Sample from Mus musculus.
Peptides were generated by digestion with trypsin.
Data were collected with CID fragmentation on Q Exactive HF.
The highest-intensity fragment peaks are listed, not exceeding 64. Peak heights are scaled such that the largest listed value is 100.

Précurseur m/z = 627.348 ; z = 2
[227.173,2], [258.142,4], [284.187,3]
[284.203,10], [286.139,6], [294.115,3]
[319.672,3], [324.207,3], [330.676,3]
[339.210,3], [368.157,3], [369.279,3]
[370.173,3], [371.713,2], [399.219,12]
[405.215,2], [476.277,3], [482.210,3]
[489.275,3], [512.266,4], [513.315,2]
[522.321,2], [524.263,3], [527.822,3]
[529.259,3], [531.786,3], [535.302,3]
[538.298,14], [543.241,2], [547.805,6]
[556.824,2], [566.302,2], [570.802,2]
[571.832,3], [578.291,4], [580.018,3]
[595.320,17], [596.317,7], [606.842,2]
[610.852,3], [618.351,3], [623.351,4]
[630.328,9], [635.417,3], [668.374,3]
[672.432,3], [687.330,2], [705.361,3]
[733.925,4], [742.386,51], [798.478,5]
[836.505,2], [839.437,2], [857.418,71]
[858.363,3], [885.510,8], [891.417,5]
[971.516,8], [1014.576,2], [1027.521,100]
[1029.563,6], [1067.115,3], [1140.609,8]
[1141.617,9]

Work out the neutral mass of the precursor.
First m/z − 1.00728, then × 2: 1252.681 Da.

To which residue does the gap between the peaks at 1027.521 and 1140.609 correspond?
Taking the difference yields 113.088, in agreement with leucine or isoleucine (L/I), residue mass 113.084.

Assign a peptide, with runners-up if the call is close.
ILGLDFGYVTR, probability 99%

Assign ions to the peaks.
227.173 = b2, 286.139 = int. GLD, 538.298 = y4, 570.802 = y10^2, 578.291 = y5-NH3, 595.320 = y5, 618.351 = prec-H2O^2, 742.386 = y6, 857.418 = y7, 1027.521 = y9, 1140.609 = y10, 1141.617 = y10 M+1

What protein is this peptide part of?
Protein-arginine deiminase type-3 (Padi3, Q9Z184), residues 384 to 394.

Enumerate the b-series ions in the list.
b2.

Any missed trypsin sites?
None present.